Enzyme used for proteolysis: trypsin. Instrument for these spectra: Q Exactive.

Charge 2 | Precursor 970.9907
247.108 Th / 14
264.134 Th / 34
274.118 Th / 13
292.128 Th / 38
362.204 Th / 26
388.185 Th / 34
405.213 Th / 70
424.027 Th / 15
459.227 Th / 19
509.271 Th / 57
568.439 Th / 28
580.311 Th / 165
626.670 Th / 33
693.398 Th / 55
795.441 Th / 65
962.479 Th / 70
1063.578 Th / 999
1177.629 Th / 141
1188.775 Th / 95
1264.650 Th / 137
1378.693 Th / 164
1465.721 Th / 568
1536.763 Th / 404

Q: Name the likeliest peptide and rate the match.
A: QYIASNSNPTATIAFGGTK (near certain)

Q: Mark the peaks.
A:
| m/z | ion |
|---|---|
| 362.20 | y4 |
| 509.27 | y5 |
| 580.31 | y6 |
| 693.40 | y7 |
| 1063.58 | y11 |
| 1177.63 | y12 |
| 1264.65 | y13 |
| 1378.69 | y14 |
| 1465.72 | y15 |
| 1536.76 | y16 |
| 292.13 | b2 |
| 405.21 | b3 |
| 274.12 | b2-H2O |
| 388.19 | b3-NH3 |
| 459.23 | b4-NH3 |
| 264.13 | a2 |
| 962.48 | precursor-NH3(2+) |

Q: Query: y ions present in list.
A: y4, y5, y6, y7, y11, y12, y13, y14, y15 and y16.

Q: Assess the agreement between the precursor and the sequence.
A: The m/z calculates to 970.9893, so the error is +1.5 ppm.

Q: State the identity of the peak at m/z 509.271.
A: The identity of the m/z 509.271 peak is y5: the last 5 residues (FGGTK), charge 1+.